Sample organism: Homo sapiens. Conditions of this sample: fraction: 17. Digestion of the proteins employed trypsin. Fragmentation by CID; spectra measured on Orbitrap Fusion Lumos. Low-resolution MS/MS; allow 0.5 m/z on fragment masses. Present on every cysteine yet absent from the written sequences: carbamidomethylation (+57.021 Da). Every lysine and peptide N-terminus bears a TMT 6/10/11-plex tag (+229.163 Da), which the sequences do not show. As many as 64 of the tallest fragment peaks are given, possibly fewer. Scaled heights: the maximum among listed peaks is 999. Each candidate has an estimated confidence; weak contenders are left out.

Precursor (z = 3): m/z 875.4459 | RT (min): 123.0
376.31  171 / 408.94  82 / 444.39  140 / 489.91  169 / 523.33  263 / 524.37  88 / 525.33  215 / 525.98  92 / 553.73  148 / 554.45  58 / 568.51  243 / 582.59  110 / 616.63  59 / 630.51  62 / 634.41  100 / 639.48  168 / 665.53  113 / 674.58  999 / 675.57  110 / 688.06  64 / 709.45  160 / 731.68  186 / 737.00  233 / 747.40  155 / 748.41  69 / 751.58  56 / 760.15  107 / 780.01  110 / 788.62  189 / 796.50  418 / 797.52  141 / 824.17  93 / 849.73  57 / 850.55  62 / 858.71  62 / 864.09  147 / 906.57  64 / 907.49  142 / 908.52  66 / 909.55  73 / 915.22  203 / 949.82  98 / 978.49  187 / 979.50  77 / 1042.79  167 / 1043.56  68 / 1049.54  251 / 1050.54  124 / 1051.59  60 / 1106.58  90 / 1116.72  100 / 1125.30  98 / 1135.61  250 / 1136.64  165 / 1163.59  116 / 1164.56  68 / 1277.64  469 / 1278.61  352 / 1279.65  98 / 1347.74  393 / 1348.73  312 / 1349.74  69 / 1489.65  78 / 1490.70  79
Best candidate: TATMLCAAGGNPDPEISWFK
Estimated confidence: 0.99
Precursor mass error: -0.8 ppm | Explained intensity: 79% | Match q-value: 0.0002 | Source protein: Receptor-type tyrosine-protein phosphatase F (PTPRF, P10586) | Species: Homo sapiens | Order not shown by the fragments: T1-M4, P14-E15
Annotated peaks: 376.31 y1, 523.33 y2, 709.45 y3, 796.50 y4, 909.55 y5, 1135.61 y7, 568.51 y7(2+), 1347.74 y9, 674.58 y9(2+), 731.68 y10(2+), 760.15 y11(2+), 788.62 y12(2+), 824.17 y13(2+), 634.41 b4, 747.40 b5, 907.49 b6, 978.49 b7, 489.91 b7(2+), 1049.54 b8, 525.33 b8(2+), 1106.58 b9, 1163.59 b10, 582.59 b10(2+), 1277.64 b11, 639.48 b11(2+), 688.06 b12(2+), 1489.65 b13, 858.71 b15(2+), 915.22 b16(2+), 1125.30 b19(2+), 850.55 y14-H2O(2+), 630.51 b11-H2O(2+), 524.37 y2 iso1, 748.41 b5 iso1, 797.52 y4 iso1, 908.52 b6 iso1, 979.50 b7 iso1, 1050.54 b8 iso1, 1136.64 y7 iso1, 1164.56 b10 iso1, 1278.61 b11 iso1, 1348.73 y9 iso1, 1490.70 b13 iso1